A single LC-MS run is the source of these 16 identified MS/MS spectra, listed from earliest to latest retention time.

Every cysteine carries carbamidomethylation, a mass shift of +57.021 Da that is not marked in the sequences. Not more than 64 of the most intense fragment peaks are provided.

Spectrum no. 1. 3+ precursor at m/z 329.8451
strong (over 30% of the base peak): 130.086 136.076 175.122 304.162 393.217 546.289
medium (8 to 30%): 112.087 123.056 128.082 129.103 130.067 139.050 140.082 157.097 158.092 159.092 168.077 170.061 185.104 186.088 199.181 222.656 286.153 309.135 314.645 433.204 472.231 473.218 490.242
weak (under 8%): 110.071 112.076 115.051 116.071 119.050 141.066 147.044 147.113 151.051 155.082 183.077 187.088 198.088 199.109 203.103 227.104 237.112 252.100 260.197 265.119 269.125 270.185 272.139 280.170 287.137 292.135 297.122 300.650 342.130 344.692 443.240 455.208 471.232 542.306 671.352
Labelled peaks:
- y1, 175.12
- y3^2, 222.66
- y4^2, 280.17
- y5^2, 344.69
- y6^2, 393.22
- b2, 203.10
- y1-NH3, 158.09
- y4-NH3, 542.31
- y5-NH3, 671.35
- Imm-R-NH3, 112.09
Top candidate: TTPEDLRR
Confidence: 98%
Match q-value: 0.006

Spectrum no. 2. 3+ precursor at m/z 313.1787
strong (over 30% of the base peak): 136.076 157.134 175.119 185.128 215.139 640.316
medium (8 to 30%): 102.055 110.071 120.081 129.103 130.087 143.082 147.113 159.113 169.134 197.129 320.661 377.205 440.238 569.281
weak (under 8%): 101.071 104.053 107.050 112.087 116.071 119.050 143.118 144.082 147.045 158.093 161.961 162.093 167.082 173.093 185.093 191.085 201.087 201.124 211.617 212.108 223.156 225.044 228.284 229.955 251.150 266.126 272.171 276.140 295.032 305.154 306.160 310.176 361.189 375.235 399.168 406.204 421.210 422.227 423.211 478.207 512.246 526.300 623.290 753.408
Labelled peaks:
- y1, 175.12
- y3, 440.24
- y4, 569.28
- y5, 640.32
- y5^2, 320.66
- y6, 753.41
- y6^2, 377.21
- b2, 185.13
- y1-NH3, 158.09
- y3-H2O, 422.23
- y3-NH3, 423.21
- y3-NH3^2, 212.11
- y4-H2O^2, 276.14
- y5-NH3, 623.29
- a2, 157.13
- internal AE-CO, 173.09
- internal AE, 201.09
- internal QH, 266.13
- Imm-Q, 101.07
- Imm-E, 102.06
- Imm-H, 110.07
- Imm-R-NH3, 112.09
Top candidate: LALAEQHR
Confidence: 99%
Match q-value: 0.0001

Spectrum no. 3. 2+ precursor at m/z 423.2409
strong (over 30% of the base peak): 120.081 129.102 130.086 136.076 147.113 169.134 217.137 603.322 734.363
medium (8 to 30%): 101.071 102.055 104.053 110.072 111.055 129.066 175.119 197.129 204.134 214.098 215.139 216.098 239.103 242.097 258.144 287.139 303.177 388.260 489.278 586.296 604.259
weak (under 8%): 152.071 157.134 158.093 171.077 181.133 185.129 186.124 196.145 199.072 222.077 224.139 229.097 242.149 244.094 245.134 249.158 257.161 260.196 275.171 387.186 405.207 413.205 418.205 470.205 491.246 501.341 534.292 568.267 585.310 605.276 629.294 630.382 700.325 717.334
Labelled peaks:
- y1, 147.11
- y2, 275.17
- y3, 388.26
- y4, 501.34
- y5, 630.38
- b2, 216.10
- y1-H2O, 129.10
- y1-NH3, 130.09
- y2-H2O, 257.16
- y2-NH3, 258.14
- b2-NH3, 199.07
- Imm-Q, 101.07
- Imm-E, 102.06
Top candidate: TNEILQK
Confidence: 90%
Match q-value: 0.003

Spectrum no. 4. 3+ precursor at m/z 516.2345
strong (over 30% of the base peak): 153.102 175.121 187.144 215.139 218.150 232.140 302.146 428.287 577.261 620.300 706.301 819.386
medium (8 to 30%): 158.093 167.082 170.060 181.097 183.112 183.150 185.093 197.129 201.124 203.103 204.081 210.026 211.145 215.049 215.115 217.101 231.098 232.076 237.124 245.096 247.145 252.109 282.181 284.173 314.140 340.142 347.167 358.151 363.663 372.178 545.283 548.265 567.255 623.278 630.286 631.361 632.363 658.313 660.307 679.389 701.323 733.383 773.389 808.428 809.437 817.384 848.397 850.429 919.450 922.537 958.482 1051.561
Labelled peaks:
- y2, 284.17
- y4, 545.28
- y5, 660.31
- y6, 773.39
- y8, 958.48
- y9^2, 548.27
- y11^2, 658.31
- b2, 232.08
- a2, 204.08
Top candidate: ACGYHGQLDFNHK
Confidence: 90%
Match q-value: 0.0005

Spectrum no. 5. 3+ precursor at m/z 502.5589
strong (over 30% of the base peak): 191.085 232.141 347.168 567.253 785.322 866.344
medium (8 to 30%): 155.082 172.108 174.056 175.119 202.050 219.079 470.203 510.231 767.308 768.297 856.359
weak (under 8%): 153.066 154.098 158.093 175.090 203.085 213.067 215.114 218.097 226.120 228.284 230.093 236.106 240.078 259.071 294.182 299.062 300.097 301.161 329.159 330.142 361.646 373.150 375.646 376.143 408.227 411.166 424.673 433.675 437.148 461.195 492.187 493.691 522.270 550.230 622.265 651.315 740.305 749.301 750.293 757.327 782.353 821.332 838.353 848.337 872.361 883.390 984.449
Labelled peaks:
- y2, 294.18
- y3, 408.23
- y4, 522.27
- y5, 651.32
- y6, 782.35
- y7, 883.39
- y8, 984.45
Top candidate: YDDKTTMENNFK
Confidence: 90%
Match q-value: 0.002

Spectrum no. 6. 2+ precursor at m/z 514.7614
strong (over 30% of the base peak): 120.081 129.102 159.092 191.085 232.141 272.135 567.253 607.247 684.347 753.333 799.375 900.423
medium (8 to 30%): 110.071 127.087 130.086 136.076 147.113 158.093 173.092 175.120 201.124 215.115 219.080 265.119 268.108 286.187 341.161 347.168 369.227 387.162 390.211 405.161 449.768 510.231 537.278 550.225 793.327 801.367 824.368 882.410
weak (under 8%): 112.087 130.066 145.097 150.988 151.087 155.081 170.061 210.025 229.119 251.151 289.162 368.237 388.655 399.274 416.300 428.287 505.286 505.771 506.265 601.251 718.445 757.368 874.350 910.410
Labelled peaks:
- y1, 175.12
- y2, 232.14
- y3, 289.16
- y4, 390.21
- y5, 537.28
- y6, 684.35
- y7, 799.38
- y8, 900.42
- y1-NH3, 158.09
- y2-NH3, 215.12
- y3-NH3, 272.14
- y8-H2O, 882.41
- Imm-R-NH3, 112.09
- Imm-F, 120.08
Top candidate: KTDFFTGGR
Confidence: 99%
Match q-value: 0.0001

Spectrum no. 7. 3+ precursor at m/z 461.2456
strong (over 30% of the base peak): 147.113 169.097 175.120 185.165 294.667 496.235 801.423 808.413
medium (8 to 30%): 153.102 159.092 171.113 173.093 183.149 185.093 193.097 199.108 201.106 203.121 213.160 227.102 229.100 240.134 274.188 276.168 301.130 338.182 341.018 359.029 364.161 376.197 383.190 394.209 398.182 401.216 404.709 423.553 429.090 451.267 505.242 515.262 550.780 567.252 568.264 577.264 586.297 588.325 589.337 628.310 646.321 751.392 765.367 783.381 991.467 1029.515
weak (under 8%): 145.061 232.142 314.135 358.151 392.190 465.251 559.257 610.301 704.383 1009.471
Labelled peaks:
- y1, 175.12
- y2, 276.17
- y5, 589.34
- y7, 801.42
- y7^2, 401.22
- y9, 1029.52
- y9^2, 515.26
- y10^2, 550.78
- y11^2, 586.30
- y12^3, 423.55
- a2, 183.15
Top candidate: LPAAPMPDKNATR
Confidence: 99%
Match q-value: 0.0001
Probable second peptide in the scan: IGYHLYR, 2+, precursor 461.25. Ions: b2 171.11, y2 338.18, y3 451.27, y4 588.33, y5 751.39, y6 808.41

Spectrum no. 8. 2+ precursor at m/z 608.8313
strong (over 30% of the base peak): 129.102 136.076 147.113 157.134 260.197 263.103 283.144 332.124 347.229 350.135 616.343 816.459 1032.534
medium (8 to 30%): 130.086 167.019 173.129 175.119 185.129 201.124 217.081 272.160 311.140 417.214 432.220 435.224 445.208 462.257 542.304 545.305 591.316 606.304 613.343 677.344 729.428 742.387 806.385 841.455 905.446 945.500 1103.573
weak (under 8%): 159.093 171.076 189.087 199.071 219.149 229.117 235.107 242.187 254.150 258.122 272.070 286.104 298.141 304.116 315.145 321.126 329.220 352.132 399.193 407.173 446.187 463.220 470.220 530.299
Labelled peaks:
- y1, 175.12
- y3, 432.22
- y4, 545.31
- y5, 616.34
- y6, 729.43
- y7, 816.46
- y8, 945.50
- y9, 1032.53
- y10, 1103.57
- b2, 185.13
- b3, 272.16
- b3-H2O, 254.15
- b5-H2O, 470.22
- a2, 157.13
- internal SES-H2O, 286.10
- internal SES, 304.12
Top candidate: LASESLALQER
Confidence: 99%
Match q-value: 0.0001
Probable second peptide in the scan: YFVEAGAM[+15.9949]GVR, 2+, precursor 608.30. Ions: b2 311.14, y6 606.30, y7 677.34, y8 806.39, y9 905.45

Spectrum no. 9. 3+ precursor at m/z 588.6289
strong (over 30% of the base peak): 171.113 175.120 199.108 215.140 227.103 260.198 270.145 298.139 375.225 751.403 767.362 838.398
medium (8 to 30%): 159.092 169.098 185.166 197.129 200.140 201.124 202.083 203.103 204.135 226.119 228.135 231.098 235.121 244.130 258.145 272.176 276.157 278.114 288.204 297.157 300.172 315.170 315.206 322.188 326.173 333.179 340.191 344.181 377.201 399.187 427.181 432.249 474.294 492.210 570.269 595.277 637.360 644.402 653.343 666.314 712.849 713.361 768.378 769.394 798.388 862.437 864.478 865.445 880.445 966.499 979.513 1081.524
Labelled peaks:
- y2, 276.16
- y3, 377.20
- y5, 595.28
- y5^2, 298.14
- y6, 666.31
- y7, 767.36
- y8, 838.40
- y9, 966.50
- y10, 1081.52
- y13^2, 712.85
- y14^2, 769.39
- b2, 227.10
- b3, 340.19
- b5, 570.27
- b7, 798.39
- y2-H2O, 258.15
- b9-H2O, 979.51
- a2, 199.11
- internal ATA-H2O, 226.12
- internal ATA, 244.13
- internal ELT-H2O, 326.17
- internal ELT, 344.18
Top candidate: PELTELDKATASMTEK
Confidence: 99%
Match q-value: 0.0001

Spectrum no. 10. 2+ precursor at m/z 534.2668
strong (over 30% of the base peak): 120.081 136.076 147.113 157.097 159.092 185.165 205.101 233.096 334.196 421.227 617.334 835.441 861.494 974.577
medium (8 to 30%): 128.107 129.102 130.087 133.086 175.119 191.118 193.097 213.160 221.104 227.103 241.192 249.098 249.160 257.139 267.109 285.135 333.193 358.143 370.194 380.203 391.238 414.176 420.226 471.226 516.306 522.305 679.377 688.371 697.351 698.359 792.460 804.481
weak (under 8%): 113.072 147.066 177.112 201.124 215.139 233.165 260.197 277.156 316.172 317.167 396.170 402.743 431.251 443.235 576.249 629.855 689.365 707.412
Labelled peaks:
- y1, 147.11
- y2, 260.20
- y3, 391.24
- y5, 617.33
- y6, 688.37
- y7, 835.44
- b2, 233.10
- y1-H2O, 129.10
- y1-NH3, 130.09
- a2, 205.10
- internal PEM, 358.14
- internal PEMI, 471.23
- Imm-F, 120.08
Top candidate: TMFAPEMIK
Confidence: 99%
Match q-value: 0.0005

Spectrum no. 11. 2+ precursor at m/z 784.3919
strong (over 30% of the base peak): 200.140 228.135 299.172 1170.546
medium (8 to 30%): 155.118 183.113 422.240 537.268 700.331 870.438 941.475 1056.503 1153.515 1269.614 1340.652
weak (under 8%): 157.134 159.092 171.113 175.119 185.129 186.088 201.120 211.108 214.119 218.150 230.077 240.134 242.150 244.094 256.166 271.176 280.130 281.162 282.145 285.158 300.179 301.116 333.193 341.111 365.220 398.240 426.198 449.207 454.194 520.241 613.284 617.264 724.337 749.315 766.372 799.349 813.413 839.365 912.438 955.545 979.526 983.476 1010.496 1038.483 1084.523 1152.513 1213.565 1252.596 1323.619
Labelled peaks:
- y5, 613.28
- y7, 799.35
- y8, 912.44
- y9, 983.48
- y10, 1084.52
- y11, 1213.57
- b3, 256.17
Top candidate: AALVETAIADYDSTK
Confidence: 90%
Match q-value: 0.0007

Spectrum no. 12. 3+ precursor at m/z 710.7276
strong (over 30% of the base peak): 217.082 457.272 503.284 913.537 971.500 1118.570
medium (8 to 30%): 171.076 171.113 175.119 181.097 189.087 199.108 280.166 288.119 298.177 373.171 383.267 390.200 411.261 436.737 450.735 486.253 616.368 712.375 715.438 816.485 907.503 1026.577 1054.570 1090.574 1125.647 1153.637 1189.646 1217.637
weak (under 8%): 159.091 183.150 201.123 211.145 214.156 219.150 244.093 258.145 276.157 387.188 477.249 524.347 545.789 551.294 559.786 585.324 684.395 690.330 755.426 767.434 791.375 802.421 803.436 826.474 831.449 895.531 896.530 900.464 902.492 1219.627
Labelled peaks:
- y2, 276.16
- y3, 390.20
- y4, 503.28
- y5, 616.37
- y6, 715.44
- y7, 816.49
- y8, 913.54
- y8^2, 457.27
- b2, 217.08
- b3, 288.12
- b4, 387.19
- b6, 690.33
- b8, 900.46
- b8^2, 450.74
- b9, 971.50
- b9^2, 486.25
- b10, 1118.57
- b10^2, 559.79
- b11, 1217.64
- y2-H2O, 258.15
- y3-NH3, 373.17
- y8-H2O, 895.53
- b9-CH4SO, 907.50
- b9-H2O^2, 477.25
- b10-CH4SO, 1054.57
- b11-CH4SO, 1153.64
- a2, 189.09
- a10, 1090.57
- a11, 1189.65
- internal AV, 171.11
- internal PT-H2O, 181.10
- internal PL-CO, 183.15
- internal PT, 199.11
- internal TV, 201.12
- internal PL, 211.15
- internal NE, 244.09
- internal VPT-H2O, 280.17
- internal VPT, 298.18
- internal PTVI, 411.26
- internal PTVII, 524.35
- y8-H2O iso1, 896.53
Top candidate: TDAVM[+15.9949]RPLAFVPTVIINEK
Confidence: 99%
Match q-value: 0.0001

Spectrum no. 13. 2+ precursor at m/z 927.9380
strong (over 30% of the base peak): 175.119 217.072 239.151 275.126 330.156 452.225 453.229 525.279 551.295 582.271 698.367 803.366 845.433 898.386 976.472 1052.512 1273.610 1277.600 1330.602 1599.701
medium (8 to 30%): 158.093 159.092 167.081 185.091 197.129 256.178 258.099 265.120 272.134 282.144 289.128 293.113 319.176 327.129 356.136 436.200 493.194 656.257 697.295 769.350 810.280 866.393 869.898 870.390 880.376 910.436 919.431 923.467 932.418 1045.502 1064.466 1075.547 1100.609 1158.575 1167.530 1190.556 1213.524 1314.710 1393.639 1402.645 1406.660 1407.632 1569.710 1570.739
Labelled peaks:
- y1, 175.12
- y3, 453.23
- y4, 582.27
- y5, 697.30
- y7, 923.47
- y8, 1052.51
- y9, 1167.53
- y10, 1330.60
- y13, 1599.70
- b2, 256.18
- b5, 525.28
- b7, 803.37
- b8, 932.42
- b9, 1045.50
- b10, 1158.58
- b11, 1273.61
- b12, 1402.65
- y1-NH3, 158.09
- y3-NH3, 436.20
- y14-NH3^2, 869.90
- b2-NH3, 239.15
- p-NH3^2, 919.43
Top candidate: VRGPDYDELLDEFMR
Confidence: 99%
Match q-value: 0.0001

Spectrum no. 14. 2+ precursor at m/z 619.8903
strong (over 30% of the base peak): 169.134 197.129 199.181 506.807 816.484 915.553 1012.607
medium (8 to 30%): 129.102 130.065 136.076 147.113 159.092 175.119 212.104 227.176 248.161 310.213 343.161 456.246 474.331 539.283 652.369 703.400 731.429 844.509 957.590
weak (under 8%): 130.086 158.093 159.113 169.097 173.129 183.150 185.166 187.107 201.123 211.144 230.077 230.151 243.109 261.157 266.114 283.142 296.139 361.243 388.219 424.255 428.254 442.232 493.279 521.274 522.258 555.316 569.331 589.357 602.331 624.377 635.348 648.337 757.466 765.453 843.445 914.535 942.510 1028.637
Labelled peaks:
- y1, 147.11
- y2, 248.16
- y3, 361.24
- y4, 474.33
- y5, 589.36
- y6, 703.40
- y7, 816.48
- y8, 915.55
- y9, 1012.61
- y9^2, 506.81
- b2, 227.18
- b7, 765.45
- y1-H2O, 129.10
- y1-NH3, 130.09
- y2-H2O, 230.15
- a2, 199.18
- internal PV-CO, 169.13
- internal LP-CO, 183.15
- internal PV, 197.13
- internal LP, 211.14
- internal ND, 230.08
- internal LPV, 310.21
- internal IND, 343.16
- internal PVIN, 424.26
- internal VIND, 442.23
- internal INDL, 456.25
- internal PVIND, 539.28
- internal PVINDL, 652.37
Top candidate: LLPVINDLITK
Confidence: 99%
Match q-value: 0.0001

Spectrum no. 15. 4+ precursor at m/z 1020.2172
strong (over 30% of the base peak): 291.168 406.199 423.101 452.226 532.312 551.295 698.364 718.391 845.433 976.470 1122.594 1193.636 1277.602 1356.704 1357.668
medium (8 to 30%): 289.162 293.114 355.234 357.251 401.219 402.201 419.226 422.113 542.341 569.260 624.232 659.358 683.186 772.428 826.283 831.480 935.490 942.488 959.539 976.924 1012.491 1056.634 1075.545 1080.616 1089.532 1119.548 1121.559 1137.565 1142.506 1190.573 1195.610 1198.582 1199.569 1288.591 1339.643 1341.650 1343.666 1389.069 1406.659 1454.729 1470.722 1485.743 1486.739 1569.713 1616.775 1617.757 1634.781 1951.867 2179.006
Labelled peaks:
- y2, 289.16
- y3, 452.23
- y4, 551.30
- y5, 698.36
- y6, 845.43
- y7, 976.47
- y8, 1075.55
- y9, 1190.57
- y10, 1277.60
- y11, 1406.66
- y12, 1569.71
- b18^2, 1089.53
- internal YLE, 406.20
- internal PSM[+15.9949]YE, 624.23
Top candidate: IIYGDSTADTFKHHWYLEPSM[+15.9949]YESDVMFFVYNR
Confidence: 90%
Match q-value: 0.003

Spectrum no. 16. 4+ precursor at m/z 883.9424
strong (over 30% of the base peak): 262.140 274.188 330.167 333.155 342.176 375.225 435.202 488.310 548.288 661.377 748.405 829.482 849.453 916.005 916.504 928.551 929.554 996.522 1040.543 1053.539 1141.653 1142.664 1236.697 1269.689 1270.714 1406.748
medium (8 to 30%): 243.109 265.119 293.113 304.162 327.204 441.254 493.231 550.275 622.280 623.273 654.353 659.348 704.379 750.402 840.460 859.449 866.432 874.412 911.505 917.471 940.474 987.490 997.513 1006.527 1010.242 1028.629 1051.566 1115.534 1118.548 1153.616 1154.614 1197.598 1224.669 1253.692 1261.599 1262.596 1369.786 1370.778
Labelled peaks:
- y2, 304.16
- y3, 435.20
- y4, 548.29
- y5, 661.38
- y6, 748.41
- y7, 849.45
- y8, 996.52
- y9, 1053.54
- y11, 1197.60
- b8, 874.41
- b9, 987.49
- internal QGF, 333.16
Top candidate: KLADQCTGLQGFLIFHSFGGGTGSGFTSLLMER
Confidence: 90%
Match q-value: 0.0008

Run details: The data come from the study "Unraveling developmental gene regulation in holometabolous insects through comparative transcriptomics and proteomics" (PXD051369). Source organism: Bombyx mori. Experimental condition: material: whole animal; time: egg, freshly laid (white); stage: egg. The peptides come from proteins digested with trypsin. Spectra were recorded on Orbitrap Exploris 480 using HCD fragmentation.